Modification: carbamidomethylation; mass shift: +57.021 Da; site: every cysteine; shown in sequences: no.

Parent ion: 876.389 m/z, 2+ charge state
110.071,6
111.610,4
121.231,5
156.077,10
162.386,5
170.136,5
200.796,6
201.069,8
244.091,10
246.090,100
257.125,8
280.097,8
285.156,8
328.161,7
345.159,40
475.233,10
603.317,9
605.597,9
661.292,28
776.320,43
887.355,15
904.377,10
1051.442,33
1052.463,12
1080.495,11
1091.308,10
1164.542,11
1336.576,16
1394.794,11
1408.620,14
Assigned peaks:
- y1, 156.08
- y2, 257.13
- y3, 328.16
- y4, 475.23
- y6, 661.29
- y7, 776.32
- y8, 904.38
- y9, 1051.44
- y12, 1336.58
- b2, 246.09
- b3, 345.16
- y8-NH3, 887.36
- internal QN(+0.98), 244.09
- internal NVA, 285.16
- H immonium, 110.07
Match: MNVAGDLFQN(+0.98)GEFATH
Chance of being right: 99%
Molecular formula: C76H110N20O26S; Bonds covered: 11 of 15; Organism: Homo sapiens; Residues whose order the peaks leave open: M1-N2, G5-L7, G11-E12

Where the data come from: Source species: Homo sapiens. The technique used to fragment the peptides was HCD.